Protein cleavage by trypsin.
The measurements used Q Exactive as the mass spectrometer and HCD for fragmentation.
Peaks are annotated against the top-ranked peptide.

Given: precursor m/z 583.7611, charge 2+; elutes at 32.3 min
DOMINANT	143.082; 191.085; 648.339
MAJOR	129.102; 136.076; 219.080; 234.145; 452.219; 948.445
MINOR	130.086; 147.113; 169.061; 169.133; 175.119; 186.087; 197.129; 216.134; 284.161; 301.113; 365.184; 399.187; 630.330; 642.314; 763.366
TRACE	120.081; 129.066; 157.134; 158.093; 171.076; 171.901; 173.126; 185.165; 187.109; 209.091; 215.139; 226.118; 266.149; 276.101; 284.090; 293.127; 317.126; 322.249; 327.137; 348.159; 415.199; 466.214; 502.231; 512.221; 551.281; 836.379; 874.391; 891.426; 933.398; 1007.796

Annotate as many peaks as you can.
147.113	y1 +K
234.145	y2 +S
365.184	y3 +M
452.219	y4 +S
551.281	y5 +V
648.339	y6 +P
763.366	y7 +D
891.426	y8 +Q
948.445	y9 +G
219.080	b2 +SM
276.101	b3 +G
129.102	y1-H2O
130.086	y1-NH3
216.134	y2-H2O
348.159	y3-NH3
630.330	y6-H2O
874.391	y8-NH3
466.214	y9-NH3 2+
191.085	a2
158.093	internal-GQ-CO
169.133	internal-PV-CO
186.087	internal-GQ
187.109	internal-VS
197.129	internal-PV
266.149	internal-PVS-H2O
284.161	internal-PVS
301.113	internal-GQD
317.126	internal-MGQ
399.187	internal-DPVS
415.199	internal-PVSM
502.231	internal-PVSMS

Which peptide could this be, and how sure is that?
SMGQDPVSMSK (prob. 99%)

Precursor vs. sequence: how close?
We calculate m/z 583.7626, so the error is -2.7 ppm.

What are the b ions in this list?
b2 and b3.

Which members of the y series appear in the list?
y1, y2, y3, y4, y5, y6, y7, y8 and y9.

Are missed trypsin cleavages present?
None present.